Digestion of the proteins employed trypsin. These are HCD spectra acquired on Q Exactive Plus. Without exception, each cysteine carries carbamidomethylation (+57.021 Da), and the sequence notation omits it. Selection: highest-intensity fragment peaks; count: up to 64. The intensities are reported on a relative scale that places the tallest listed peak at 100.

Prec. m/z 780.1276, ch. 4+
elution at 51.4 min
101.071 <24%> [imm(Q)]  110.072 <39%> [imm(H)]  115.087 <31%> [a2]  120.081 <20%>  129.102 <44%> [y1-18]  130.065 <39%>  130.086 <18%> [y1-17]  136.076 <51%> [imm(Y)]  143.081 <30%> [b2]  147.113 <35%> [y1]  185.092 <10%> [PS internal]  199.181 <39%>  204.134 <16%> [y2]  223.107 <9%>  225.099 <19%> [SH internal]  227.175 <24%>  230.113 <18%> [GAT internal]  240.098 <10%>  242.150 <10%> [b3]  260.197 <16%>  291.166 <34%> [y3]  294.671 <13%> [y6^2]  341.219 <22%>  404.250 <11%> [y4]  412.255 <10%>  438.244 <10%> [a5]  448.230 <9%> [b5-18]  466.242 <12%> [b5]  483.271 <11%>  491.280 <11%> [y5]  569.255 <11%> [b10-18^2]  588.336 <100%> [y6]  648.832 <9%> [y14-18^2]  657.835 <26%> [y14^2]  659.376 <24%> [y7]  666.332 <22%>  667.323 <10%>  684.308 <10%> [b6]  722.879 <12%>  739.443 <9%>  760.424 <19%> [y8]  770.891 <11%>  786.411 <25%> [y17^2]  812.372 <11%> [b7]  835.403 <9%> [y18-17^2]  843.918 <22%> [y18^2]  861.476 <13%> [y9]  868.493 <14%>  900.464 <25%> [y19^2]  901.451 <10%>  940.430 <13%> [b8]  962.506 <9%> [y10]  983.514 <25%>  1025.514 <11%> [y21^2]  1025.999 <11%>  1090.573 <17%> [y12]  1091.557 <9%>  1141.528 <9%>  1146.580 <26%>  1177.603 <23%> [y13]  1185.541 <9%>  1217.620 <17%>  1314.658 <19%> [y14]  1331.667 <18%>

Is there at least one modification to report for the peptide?
Yes, the peptide carries dioxidation on W6.

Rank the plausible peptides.
- AAVSHW(+31.99)QQQSYLDSGIHSGATTTAPSLSGK (high, 90%)